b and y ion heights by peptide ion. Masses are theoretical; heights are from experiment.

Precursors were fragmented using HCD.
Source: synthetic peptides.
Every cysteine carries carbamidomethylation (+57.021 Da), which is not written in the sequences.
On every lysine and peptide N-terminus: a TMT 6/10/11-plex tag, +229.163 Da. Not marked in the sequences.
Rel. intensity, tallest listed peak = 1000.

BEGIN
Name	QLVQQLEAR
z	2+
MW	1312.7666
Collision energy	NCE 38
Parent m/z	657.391
m/z	Intensity	assignment
175.119	570	y1
246.156	1000	y2
358.229	670	b1
375.199	40	y3
471.313	460	b2
488.283	60	y4
570.381	570	b3
616.341	80	y5
698.440	340	b4
744.400	150	y6
826.498	400	b5
843.468	240	y7
939.582	140	b6
956.552	240	y8
1068.625	170	b7
END

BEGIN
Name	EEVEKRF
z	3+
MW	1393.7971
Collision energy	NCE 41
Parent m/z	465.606
m/z	Intensity	assignment
166.086	140	y1
322.187	70	y2
340.226	180	y3^2
359.213	460	b1
454.282	100	y5^2
488.255	1000	b2
518.803	70	y6^2
537.316	270	b5^2
587.324	260	b3
716.366	400	b4
END

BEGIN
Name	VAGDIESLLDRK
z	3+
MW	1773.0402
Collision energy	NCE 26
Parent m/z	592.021
m/z	Intensity	assignment
266.692	1000	y2^2
329.239	140	b1
376.276	70	y1
400.276	30	b2
480.806	700	y6^2
532.377	30	y2
572.324	510	b4
601.869	970	y8^2
685.408	40	b5
687.893	80	y10^2
699.893	80	b11^2
723.412	320	y11^2
814.451	280	b6
901.483	70	b7
1014.567	90	b8
1242.678	330	b10
END

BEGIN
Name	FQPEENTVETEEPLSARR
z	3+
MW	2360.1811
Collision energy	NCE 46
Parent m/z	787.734
m/z	Intensity	assignment
175.119	430	y1
331.220	10	y2
350.217	110	y6^2
377.239	490	b1
402.257	10	y3
414.738	10	y7^2
489.289	40	y4
505.297	1000	b2
529.783	20	y9^2
602.373	30	y5
699.426	60	y6
731.393	220	b4
828.469	10	y7
860.435	150	b5
974.478	90	b6
1075.526	20	b7
END

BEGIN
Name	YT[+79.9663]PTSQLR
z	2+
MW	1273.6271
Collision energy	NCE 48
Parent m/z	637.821
m/z	Intensity	assignment
175.119	1000	y1
288.203	150	y2
393.234	520	b1
416.262	80	y3
503.294	120	y4
574.248	20	b2
604.341	40	y5
701.394	370	y6
END

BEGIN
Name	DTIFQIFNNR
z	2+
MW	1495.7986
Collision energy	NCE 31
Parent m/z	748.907
m/z	Intensity	assignment
175.119	286	y1
345.197	571	b1
446.245	286	b2
550.273	143	y4
559.329	571	b3
663.357	143	y5
706.397	428	b4
791.416	286	y6
834.456	1000	b5
938.484	714	y7
947.540	714	b6
1051.568	286	y8
1094.608	286	b7
1152.616	714	y9
1322.694	143	b9
END

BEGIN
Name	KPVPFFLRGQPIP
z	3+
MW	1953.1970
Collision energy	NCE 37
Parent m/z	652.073
m/z	Intensity	assignment
116.071	578	y1
294.218	771	b1^2
342.744	193	b2^2
392.278	1000	b3^2
514.339	181	b5^2
587.428	337	b1
587.873	217	b6^2
644.415	120	b7^2
722.466	48	b8^2
750.976	108	b9^2
780.473	48	y7
783.549	120	b3
815.006	554	b10^2
863.532	169	b11^2
920.074	145	b12^2
927.541	84	y8
1074.609	108	y9
1171.662	470	y10
1270.731	48	y11
1367.783	289	y12
END

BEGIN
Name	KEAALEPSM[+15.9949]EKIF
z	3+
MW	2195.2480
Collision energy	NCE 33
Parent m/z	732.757
m/z	Intensity	assignment
279.170	10	y2
294.218	20	b1^2
358.739	110	b2^2
394.258	160	b3^2
429.776	400	b4^2
486.318	400	b5^2
548.799	110	y7^2
550.839	1000	b6^2
587.428	30	b1
599.366	80	b7^2
636.428	90	y3
642.882	40	b8^2
716.471	20	b2
765.471	70	y4
780.921	10	b10^2
787.508	40	b3
858.545	90	b4
912.506	20	y5
971.629	80	b5
999.538	30	y6
1096.591	90	y7
1100.672	180	b6
END